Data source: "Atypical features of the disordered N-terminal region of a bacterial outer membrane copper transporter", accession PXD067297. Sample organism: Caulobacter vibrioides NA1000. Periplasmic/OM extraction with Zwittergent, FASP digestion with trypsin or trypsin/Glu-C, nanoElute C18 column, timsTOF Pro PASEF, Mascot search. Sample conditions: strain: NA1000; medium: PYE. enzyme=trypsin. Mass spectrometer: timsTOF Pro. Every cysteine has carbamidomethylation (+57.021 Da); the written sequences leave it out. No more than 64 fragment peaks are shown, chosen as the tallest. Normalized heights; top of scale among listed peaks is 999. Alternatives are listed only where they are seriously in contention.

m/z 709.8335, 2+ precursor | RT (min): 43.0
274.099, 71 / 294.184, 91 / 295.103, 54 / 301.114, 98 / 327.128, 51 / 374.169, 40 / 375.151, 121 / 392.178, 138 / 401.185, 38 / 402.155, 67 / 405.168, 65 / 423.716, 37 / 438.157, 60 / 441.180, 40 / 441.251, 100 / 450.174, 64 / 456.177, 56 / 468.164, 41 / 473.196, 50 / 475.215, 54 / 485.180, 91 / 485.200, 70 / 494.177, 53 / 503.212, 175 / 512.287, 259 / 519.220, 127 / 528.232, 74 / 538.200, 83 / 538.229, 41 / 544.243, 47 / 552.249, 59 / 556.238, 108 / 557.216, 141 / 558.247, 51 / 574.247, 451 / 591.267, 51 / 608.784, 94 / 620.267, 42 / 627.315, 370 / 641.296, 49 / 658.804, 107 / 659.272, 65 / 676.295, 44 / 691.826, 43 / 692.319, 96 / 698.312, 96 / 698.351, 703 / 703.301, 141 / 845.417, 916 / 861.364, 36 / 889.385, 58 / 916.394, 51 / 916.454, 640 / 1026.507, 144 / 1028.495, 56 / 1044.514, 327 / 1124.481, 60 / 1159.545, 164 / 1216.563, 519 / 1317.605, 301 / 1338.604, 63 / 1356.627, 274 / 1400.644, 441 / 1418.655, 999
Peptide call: TTGDQAFADAFFK
Est. probability: 0.99
Modifications: none; Mass error: +0.7 ppm; Explained intensity: 69%; Protein match: M61 glycyl aminopeptidase (CCNA_02622, A0A0H3CCL1); Taxon: Caulobacter vibrioides; Measured neutral mass: 1417.652 Da
Identified fragments:
274.099, 71 [unknown] / 294.184, 91 [y2] / 295.103, 54 [unknown] / 301.114, 98 [int GDQ] / 327.128, 51 [unknown] / 374.169, 40 [unknown] / 375.151, 121 [b4] / 392.178, 138 [unknown] / 401.185, 38 [unknown] / 402.155, 67 [unknown] / 405.168, 65 [unknown] / 423.716, 37 [unknown] / 438.157, 60 [unknown] / 441.180, 40 [unknown] / 441.251, 100 [y3] / 450.174, 64 [unknown] / 456.177, 56 [unknown] / 468.164, 41 [unknown] / 473.196, 50 [unknown] / 475.215, 54 [a5] / 485.180, 91 [unknown] / 485.200, 70 [b5-H2O] / 494.177, 53 [unknown] / 503.212, 175 [b5] / 512.287, 259 [y4] / 519.220, 127 [unknown] / 528.232, 74 [unknown] / 538.200, 83 [unknown] / 538.229, 41 [unknown] / 544.243, 47 [unknown] / 552.249, 59 [unknown] / 556.238, 108 [b6-H2O] / 557.216, 141 [b6-NH3] / 558.247, 51 [unknown] / 574.247, 451 [b6] / 591.267, 51 [unknown] / 608.784, 94 [y11++] / 620.267, 42 [unknown] / 627.315, 370 [y5] / 641.296, 49 [unknown] / 658.804, 107 [unknown] / 659.272, 65 [unknown] / 676.295, 44 [unknown] / 691.826, 43 [unknown] / 692.319, 96 [unknown] / 698.312, 96 [unknown] / 698.351, 703 [y6] / 703.301, 141 [b7-H2O] / 845.417, 916 [y7] / 861.364, 36 [unknown] / 889.385, 58 [unknown] / 916.394, 51 [unknown] / 916.454, 640 [y8] / 1026.507, 144 [y9-H2O] / 1028.495, 56 [unknown] / 1044.514, 327 [y9] / 1124.481, 60 [unknown] / 1159.545, 164 [y10] / 1216.563, 519 [y11] / 1317.605, 301 [y12] / 1338.604, 63 [unknown] / 1356.627, 274 [unknown] / 1400.644, 441 [unknown] / 1418.655, 999 [parent]